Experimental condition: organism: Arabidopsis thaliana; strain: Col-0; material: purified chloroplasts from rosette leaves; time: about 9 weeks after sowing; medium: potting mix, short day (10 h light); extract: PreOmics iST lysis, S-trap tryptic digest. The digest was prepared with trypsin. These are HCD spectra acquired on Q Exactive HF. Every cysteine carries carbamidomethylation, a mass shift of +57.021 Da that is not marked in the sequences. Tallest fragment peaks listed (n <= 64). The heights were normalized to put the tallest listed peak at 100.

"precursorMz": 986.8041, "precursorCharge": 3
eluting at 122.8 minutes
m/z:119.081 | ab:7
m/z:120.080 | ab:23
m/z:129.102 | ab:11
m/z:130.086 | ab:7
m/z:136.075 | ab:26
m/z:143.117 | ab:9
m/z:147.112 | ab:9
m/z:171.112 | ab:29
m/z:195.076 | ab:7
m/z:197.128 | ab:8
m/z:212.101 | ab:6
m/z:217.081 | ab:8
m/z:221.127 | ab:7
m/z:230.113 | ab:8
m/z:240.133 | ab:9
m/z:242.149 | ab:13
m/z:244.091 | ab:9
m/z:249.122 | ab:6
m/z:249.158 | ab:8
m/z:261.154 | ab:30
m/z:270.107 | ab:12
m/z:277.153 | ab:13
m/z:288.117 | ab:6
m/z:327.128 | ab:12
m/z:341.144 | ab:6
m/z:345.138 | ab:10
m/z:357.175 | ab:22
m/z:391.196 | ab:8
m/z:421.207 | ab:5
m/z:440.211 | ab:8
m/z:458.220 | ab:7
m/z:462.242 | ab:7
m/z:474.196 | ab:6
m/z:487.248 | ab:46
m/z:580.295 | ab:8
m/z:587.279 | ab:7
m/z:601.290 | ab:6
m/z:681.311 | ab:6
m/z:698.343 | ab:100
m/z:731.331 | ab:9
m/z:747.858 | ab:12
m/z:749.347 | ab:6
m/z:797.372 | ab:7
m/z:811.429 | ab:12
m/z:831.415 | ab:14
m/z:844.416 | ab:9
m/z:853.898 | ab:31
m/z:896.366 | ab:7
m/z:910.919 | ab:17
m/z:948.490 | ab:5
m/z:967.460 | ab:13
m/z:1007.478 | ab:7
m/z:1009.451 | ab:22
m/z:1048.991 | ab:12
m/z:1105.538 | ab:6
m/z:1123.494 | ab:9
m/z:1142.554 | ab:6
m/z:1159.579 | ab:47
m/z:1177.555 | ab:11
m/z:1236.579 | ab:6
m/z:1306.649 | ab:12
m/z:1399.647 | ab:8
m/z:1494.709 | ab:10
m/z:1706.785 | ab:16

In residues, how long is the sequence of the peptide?
Residues: 27.

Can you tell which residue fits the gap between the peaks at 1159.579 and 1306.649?
Gap of 147.070 observed, consistent with residue mass 147.068 for phenylalanine (F).

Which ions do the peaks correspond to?
120.080,immonium F
129.102,y1-H2O
130.086,y1-NH3
136.075,immonium Y
143.117,a2
147.112,y1
171.112,b2
212.101,internal-NP
217.081,internal-DT
221.127,internal-TF-CO
242.149,b3
244.091,internal-EN
249.122,internal-TF
249.158,internal-LY-CO
261.154,y2
270.107,internal-PDG
277.153,internal-LY
288.117,internal-ADT
327.128,internal-NPD
341.144,internal-NPE
345.138,internal-GADT
357.175,b4
391.196,internal-YLN
421.207,internal-GSLY
440.211,b5-H2O
458.220,b5
462.242,internal-PNHI
487.248,y4
580.295,y10²⁺
587.279,b6-H2O
601.290,y5
681.311,y6-NH3
698.343,y6
731.331,b8-H2O
747.858,y13²⁺
749.347,b8
811.429,y7
844.416,b9-H2O
853.898,y15²⁺
910.919,y16²⁺
948.490,y8
967.460,y17²⁺
1007.478,b10-H2O
1048.991,y18²⁺
1105.538,y19²⁺
1142.554,y10-NH3
1159.579,y10
1177.555,y21²⁺
1236.579,b23²⁺
1306.649,y11
1494.709,y13
1706.785,y15

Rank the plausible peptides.
- LGADTFGSLYLNPDGMFPNHIPNPENK	firm, 99%